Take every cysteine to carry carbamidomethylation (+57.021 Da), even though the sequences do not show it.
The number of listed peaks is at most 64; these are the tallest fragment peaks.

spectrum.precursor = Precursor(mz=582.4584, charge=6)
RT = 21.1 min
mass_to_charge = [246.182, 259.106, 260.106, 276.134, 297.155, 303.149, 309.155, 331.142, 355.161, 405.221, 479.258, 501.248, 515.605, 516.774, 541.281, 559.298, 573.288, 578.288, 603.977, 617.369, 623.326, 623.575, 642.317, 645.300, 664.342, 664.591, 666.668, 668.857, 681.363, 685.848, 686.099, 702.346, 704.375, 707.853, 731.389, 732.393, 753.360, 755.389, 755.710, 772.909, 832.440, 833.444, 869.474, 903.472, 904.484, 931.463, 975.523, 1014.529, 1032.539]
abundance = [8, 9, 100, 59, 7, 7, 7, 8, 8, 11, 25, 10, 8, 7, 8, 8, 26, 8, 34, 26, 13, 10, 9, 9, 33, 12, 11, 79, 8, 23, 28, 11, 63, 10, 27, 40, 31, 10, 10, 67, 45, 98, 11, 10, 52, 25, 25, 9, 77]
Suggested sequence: FQVGSGSSSYARPAVADAGHHAPARNPVAEQQAR
Certainty: 60%
Could also be: something unlisted [40%]
Observed mass: 3488.707 Da
Interpreted peaks: [(668.857, "y12^2"), (772.909, "y14^2"), (704.375, "y13^2"), (276.134, "b2"), (603.977, "y17^3"), (702.346, "y6"), (501.248, "b5-H2O"), (259.106, "b2-NH3"), (642.317, "y18^3"), (645.300, "b7-H2O"), (515.605, "y14^3")]
Apparently also in the isolation window: MGAATDGAEIVK (2+, m/z 581.79): y2 246.182, b3 260.106, b4 331.142, y7 731.389, y8 832.440, y9 903.472

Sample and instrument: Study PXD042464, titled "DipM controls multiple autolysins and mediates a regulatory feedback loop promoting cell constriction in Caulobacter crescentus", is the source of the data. The sample analysed here came from Caulobacter vibrioides. Recorded for this sample: strain: NA1000 derivative; material: cells; extract: anti-FLAG co-immunoprecipitation after formaldehyde crosslinking. The digesting enzyme was trypsin. Setup: Q Exactive Plus, HCD.